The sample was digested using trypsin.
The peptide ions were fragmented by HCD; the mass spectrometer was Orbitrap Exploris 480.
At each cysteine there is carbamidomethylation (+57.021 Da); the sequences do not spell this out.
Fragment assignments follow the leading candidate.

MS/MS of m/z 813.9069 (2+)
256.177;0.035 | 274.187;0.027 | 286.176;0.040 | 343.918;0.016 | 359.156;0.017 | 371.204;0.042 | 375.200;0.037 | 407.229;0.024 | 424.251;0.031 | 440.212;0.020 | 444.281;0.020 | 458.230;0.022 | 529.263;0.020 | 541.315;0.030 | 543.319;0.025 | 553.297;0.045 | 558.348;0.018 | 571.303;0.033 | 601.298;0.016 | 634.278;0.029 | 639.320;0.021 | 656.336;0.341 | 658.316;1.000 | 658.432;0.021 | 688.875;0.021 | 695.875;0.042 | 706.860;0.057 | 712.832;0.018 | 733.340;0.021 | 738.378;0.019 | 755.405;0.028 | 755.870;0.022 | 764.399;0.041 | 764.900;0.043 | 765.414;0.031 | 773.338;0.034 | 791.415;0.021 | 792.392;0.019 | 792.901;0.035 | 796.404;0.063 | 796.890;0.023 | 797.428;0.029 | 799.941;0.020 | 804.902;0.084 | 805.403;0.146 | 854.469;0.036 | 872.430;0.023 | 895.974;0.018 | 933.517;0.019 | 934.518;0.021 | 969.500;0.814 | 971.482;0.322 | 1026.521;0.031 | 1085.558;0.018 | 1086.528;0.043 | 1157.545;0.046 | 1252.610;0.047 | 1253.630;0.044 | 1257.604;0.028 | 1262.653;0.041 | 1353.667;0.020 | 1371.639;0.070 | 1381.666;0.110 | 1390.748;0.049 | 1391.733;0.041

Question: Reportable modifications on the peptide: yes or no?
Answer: None.

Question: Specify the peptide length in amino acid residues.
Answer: The peptide has 15 residues.

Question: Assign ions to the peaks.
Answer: 375.200 [y3+]; 601.298 [y5+]; 658.316 [y6+]; 773.338 [y7+]; 971.482 [y9+]; 1157.545 [y11+]; 1371.639 [y13+]; 256.177 [b2+]; 371.204 [b3+]; 541.315 [b5+]; 656.336 [b6+]; 755.405 [b7+]; 854.469 [b8+]; 969.500 [b9+]; 1026.521 [b10+]; 1252.610 [b12+]; 1381.666 [b13+]; 738.378 [b7-NH3+]; 1353.667 [a13+]; 804.902 [precursor-H2O++]; 805.403 [precursor-NH3++]

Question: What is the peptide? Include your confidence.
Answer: VRDVADVVDGPEEAR, 99%

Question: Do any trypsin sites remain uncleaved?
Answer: 1 found, after R2.

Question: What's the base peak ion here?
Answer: The ion observed at m/z 658.316 is y6+. It represents the last 6 residues (GPEEAR), charge 1+.

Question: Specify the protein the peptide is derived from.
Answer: RND transporter, hydrophobe/amphiphile efflux-1 (HAE1) family (MXAN_2967, Q1D847), residues 252 to 266.

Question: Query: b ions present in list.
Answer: b2, b3, b5, b6, b7, b8, b9, b10, b12 and b13.